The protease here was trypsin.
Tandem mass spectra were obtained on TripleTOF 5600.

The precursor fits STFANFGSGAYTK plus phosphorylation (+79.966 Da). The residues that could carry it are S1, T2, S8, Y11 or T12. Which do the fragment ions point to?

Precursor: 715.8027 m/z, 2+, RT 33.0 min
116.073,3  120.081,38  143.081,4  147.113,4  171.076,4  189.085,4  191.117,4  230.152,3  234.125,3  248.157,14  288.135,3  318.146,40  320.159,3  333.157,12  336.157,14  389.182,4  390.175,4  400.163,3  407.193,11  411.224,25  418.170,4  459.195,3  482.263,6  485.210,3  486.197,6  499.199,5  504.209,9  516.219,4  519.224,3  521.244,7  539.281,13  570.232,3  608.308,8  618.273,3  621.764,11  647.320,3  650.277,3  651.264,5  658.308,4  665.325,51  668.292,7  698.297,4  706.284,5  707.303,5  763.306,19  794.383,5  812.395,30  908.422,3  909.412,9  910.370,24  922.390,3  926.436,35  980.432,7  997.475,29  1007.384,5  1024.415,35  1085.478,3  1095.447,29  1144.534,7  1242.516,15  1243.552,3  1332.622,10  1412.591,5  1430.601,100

The modification sits at S8, so the peptide is STFANFGS[Phospho]GAYTK. y3 at 411.224, y4 at 482.263 and y5 at 539.281 can be matched with the modification on S8, but not with it on Y11. Placement on S8 fits y2 at 248.157, y3 at 411.224 and y5 at 539.281; placement on T12 does not. Take y8 at 910.370, y9 at 1024.415 and y10 at 1095.447: this evidence fits S8 and not T2.

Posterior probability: 0.99
Fragment ions: F immonium (120.08), y1 (147.11), b2-H2O (171.08), b2 (189.09), y2-H2O (230.15), y2 (248.16), b3-H2O (318.15), internal-TFA (320.16), internal-FAN (333.16), b3 (336.16), b4-H2O (389.18), internal-ANFG (390.18), b4 (407.19), y3 (411.22), y4 (482.26), b5-NH3 (504.21), b5 (521.24), y5 (539.28), y6-H3PO4 (608.31), y11^2 (621.76), b6-NH3 (651.26), y7-H3PO4 (665.33), b6 (668.29), y6 (706.28), parent-NH3^2 (707.30), y7 (763.31), y8-H3PO4 (812.40), y8 (910.37), b10-H3PO4 (922.39), y9-H3PO4 (926.44), y10-H3PO4 (997.48), y9-NH3 (1007.38), y9 (1024.42), b11-H3PO4 (1085.48), y10 (1095.45), y11-H3PO4 (1144.53), y11 (1242.52), parent (1430.60)